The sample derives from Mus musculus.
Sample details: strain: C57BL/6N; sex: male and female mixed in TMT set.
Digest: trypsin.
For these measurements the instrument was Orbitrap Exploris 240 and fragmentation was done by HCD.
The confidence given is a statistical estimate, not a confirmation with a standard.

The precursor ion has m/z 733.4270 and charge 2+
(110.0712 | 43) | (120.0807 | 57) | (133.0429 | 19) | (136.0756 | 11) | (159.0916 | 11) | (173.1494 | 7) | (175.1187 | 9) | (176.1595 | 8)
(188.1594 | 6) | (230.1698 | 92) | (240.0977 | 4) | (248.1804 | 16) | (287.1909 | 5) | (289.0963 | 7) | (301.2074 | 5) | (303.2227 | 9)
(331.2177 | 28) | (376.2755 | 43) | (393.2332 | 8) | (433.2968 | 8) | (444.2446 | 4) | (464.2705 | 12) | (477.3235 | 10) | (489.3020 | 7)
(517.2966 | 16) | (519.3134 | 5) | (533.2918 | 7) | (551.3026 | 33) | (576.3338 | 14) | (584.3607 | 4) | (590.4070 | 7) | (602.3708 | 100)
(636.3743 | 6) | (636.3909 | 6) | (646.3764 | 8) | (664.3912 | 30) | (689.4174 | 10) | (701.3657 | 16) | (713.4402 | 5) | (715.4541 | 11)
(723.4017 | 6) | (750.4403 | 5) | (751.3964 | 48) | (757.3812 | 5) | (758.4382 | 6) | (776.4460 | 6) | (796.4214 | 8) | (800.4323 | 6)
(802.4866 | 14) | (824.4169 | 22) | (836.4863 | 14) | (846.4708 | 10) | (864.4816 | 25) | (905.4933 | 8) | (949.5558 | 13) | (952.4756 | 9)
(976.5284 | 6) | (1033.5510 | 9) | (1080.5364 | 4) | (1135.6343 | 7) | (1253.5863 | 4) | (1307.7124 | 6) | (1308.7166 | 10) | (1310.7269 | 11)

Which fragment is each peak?
- imm F, 120.0807
- imm W, 159.0916
- whole tag, 230.1698
- a1, 303.2227
- b1, 331.2177
- y1, 376.2755
- y5-NH3 2+, 393.2332
- a2, 489.3020
- b2, 517.2966
- y3-H2O, 584.3607
- y3, 602.3708
- a3, 636.3743
- y4, 715.4541
- a4, 723.4017
- b4, 751.3964
- y5, 802.4866
- a5, 836.4863
- b5-H2O, 846.4708
- b5, 864.4816
- y6, 949.5558
- y7, 1135.6343

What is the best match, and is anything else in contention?
[+229.1629]-TWFSIPEK[+229.1629]
Chance of being right: 99%
Lower-ranked matches: none

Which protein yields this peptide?
Dihydrofolate reductase (Dhfr, P00375), residues 57 to 64.